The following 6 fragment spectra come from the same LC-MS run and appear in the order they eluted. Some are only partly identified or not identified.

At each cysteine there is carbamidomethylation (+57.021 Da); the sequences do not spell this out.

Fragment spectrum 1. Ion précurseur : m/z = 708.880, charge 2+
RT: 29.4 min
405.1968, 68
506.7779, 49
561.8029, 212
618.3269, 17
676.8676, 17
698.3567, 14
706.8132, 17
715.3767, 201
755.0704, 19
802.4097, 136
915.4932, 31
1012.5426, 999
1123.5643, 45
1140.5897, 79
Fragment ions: y(6) (618.3269), y(7) +P (715.3767), y(8) +S (802.4097), y(9) +L (915.4932), y(10) +P (1012.5426), y(10) 2+ (506.7779), y(7)-NH3 (698.3567), y(11)-H2O 2+ (561.8029)
Interpretation: YIQPLSPTEAAAR
Estimated probability: 99%

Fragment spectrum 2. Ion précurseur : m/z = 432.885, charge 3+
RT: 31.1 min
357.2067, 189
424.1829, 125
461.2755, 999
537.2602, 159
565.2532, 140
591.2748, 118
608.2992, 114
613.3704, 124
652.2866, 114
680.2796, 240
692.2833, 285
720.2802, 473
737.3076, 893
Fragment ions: y(4) (461.2755), b(5) (565.2532), b(6) +D (680.2796), b(7) +G (737.3076), y(3)-NH3 (357.2067), b(7)-NH3 (720.2802), a(5) (537.2602), a(6) (652.2866)
Interpretation: ALQDIDGVSNLK plus an aluminium ion in place of three protons (+23.958 Da), site not determined
Estimated probability: 40%
Alternatives: something else (confidence 60%)

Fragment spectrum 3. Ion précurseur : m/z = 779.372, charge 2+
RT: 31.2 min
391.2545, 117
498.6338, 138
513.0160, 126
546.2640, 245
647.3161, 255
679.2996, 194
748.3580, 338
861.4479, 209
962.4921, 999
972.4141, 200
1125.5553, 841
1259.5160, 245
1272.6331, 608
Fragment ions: y(5) (546.2640), y(6) +T (647.3161), y(7) +T (748.3580), y(8) +L (861.4479), y(9) +T (962.4921), y(10) +Y (1125.5553), y(11) +F (1272.6331)
Interpretation: NGNFYTLTTGANER
Estimated probability: 99%

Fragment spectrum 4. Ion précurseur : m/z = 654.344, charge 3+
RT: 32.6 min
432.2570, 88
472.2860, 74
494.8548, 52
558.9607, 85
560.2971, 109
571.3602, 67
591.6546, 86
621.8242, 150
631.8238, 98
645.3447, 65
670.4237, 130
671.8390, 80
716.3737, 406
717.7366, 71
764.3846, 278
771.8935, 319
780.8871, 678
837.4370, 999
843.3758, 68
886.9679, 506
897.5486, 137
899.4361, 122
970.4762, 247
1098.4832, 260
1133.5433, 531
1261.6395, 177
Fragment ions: y(3) +WVK (432.2570), y(7) (899.4361), y(8) +A (970.4762), y(9) +Y (1133.5433), y(10) +K (1261.6395), y(12) 2+ +GL (716.3737), y(13) 2+ +E (780.8871), y(14) 2+ +L (837.4370), y(15) 2+ +V (886.9679), y(13)-H2O 2+ (771.8935)
Interpretation: STVLEGLKYANSHEWVK
Estimated probability: 99%

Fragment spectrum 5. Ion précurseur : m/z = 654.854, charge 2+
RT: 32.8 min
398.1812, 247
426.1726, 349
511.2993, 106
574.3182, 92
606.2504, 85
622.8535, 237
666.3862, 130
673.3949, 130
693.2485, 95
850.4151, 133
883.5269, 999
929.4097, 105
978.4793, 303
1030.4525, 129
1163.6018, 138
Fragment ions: y(5) (574.3182), y(6) +V (673.3949), y(8) +PI (883.5269), b(3) +[Formyl]-M[Oxidation]IH (426.1726), b(7) (850.4151), b(8) +Q (978.4793), a(3) (398.1812), prec-CH4SO 2+ (622.8535), int. PIVDQL (666.3862)
Interpretation: [Formyl]-M[Oxidation]IHPIVDQLAK
Estimated probability: 65%
Alternatives: [Formyl]-MIH[Oxidation]PIVDQLAK (confidence 20%); something else (confidence 15%)

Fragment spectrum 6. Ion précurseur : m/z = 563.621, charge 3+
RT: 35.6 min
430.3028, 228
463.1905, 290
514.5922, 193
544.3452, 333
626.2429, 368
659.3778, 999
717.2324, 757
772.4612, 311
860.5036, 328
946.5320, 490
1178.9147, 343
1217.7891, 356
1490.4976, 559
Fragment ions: y(4) (430.3028), y(5) +N (544.3452), y(6) +N[Deamidated] (659.3778), y(7) +L (772.4612), y(9) +SS (946.5320), b(5)-H2O (626.2429)
Interpretation: YYSETVSSLN[Deamidated]NVLAK
Estimated probability: 80%
Alternatives: YYSETVSSLNN[Deamidated]VLAK (confidence 10%)

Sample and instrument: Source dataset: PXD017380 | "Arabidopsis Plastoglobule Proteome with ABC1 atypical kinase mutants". The biological material was derived from Arabidopsis thaliana. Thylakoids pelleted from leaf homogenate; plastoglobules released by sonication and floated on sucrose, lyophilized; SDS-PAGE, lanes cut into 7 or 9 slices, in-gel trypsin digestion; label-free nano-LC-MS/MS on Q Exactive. Sample conditions: strain: Col-0; time: 2.5 weeks growth; medium: soil, 16 hour photoperiod. Digest: trypsin. Instrument | Q Exactive.